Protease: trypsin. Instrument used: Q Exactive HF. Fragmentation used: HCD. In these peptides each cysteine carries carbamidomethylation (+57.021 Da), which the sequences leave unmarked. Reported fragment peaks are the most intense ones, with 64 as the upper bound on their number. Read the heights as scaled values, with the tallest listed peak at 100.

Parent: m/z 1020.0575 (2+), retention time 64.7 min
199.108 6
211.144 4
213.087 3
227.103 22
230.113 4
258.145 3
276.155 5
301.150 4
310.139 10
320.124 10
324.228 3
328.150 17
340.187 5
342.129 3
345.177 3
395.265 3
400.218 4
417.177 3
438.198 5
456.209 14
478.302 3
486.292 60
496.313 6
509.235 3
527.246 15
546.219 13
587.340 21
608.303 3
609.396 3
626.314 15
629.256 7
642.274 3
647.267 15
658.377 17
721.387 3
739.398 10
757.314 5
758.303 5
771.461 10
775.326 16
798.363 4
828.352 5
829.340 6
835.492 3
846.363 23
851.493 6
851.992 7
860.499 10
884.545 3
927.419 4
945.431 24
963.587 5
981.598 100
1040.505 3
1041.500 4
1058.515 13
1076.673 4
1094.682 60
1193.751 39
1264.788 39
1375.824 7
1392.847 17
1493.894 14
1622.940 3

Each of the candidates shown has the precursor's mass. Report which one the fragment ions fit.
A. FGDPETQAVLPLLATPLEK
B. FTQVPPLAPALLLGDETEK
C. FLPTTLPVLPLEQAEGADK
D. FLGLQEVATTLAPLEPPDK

A
Matching b and y ions: 22 for A, 1 for B, 0 for C and 0 for D.

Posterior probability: 0.99
Marked peaks:
276.155  y2
486.292  y4
587.340  y5
658.377  y6
771.461  y7
884.545  y8
981.598  y9
1094.682  y10
1193.751  y11
1264.788  y12
1392.847  y13
1493.894  y14
1622.940  y15
860.499  y16^2+
320.124  b3
417.177  b4
546.219  b5
647.267  b6
775.326  b7
846.363  b8
945.431  b9
1058.515  b10
258.145  y2-18
963.587  y9-18
1076.673  y10-18
1375.824  y13-17
851.493  y16-18^2+
851.992  y16-17^2+
629.256  b6-18
757.314  b7-18
758.303  b7-17
828.352  b8-18
829.340  b8-17
927.419  b9-18
1040.505  b10-18
199.108  internal-TP
211.144  internal-LP
213.087  internal-DP
227.103  internal-PE
230.113  internal-TQ
301.150  internal-TQA
310.139  internal-PET-18
324.228  internal-LPL
328.150  internal-PET
340.187  internal-PLE
342.129  internal-DPE
395.265  internal-PLLA
400.218  internal-TQAV
456.209  internal-PETQ
496.313  internal-PLLAT
527.246  internal-PETQA
626.314  internal-PETQAV
1041.500  b10-18 13C